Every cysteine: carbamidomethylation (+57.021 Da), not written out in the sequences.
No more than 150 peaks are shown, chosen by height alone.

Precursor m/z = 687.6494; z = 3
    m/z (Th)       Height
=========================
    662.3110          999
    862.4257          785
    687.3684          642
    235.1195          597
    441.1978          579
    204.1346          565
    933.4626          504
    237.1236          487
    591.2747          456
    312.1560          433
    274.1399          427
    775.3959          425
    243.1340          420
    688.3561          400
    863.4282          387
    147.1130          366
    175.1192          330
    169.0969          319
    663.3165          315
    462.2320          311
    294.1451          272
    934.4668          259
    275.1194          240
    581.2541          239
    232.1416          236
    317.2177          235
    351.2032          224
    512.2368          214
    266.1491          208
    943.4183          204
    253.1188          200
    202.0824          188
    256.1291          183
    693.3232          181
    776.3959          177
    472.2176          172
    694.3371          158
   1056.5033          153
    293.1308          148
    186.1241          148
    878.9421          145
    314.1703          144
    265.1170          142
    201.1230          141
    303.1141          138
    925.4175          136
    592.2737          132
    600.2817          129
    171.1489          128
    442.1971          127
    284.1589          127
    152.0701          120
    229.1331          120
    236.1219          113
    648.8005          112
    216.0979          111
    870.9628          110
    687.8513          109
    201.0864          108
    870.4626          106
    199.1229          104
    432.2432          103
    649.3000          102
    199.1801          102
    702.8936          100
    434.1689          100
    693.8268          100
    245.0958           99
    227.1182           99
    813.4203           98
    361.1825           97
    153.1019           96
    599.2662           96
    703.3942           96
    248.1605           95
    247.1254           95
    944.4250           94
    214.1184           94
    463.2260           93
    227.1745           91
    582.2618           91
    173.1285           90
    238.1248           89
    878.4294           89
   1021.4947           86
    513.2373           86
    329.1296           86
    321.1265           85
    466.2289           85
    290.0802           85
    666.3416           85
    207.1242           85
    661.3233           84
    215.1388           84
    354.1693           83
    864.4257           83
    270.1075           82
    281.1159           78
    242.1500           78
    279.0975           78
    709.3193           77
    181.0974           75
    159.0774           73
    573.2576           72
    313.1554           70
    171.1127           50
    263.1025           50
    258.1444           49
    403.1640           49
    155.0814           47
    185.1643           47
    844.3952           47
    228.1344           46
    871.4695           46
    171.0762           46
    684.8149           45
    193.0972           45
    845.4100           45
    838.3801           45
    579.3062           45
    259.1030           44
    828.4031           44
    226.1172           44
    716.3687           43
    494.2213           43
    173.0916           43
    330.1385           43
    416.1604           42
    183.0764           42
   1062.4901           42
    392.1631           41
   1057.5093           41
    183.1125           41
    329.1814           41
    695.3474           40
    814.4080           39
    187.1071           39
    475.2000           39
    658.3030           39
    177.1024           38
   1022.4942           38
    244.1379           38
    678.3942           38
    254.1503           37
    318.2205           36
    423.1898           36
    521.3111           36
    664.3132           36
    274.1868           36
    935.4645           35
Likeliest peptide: HPHDIIDDINSGAIECPAS (probable)
Modifications: only the fixed ones
Precursor error: -0.3 ppm
Matched intensity: 14%
Cleavages seen: 8 of 18
From protein: Large ribosomal subunit protein uL11 (RPL12, H0YWU1)
Neutral mass: 2059.926 Da
Annotation: y2-H2O (159.0774) | a2 (207.1242) | b2 (235.1195) | b2 M+1 (236.1219) | y3-H2O (256.1291) | y3 (274.1399) | b3-H2O (354.1693) | y4-H2O (416.1604) | y4 (434.1689) | b8(2+) (472.2176) | b5 (600.2817) | b12-H2O(2+) (648.8005) | b12-H2O(2+) M+1 (649.3000) | b13-NH3(2+) (684.8149) | b13(2+) (693.3232) | b13(2+) M+1 (693.8268) | b7 (828.4031) | b8-H2O (925.4175) | b8 (943.4183) | b8 M+1 (944.4250) | b9 (1056.5033) | b9 M+1 (1057.5093)

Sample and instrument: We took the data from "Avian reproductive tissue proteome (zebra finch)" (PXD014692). Organism(s): Taeniopygia guttata. Conditions of this sample: run type: fraction series; extract: RIPA buffer protein extract, SDS-PAGE in-gel tryptic digest. For digestion, trypsin was used. Measured on Q Exactive (HCD).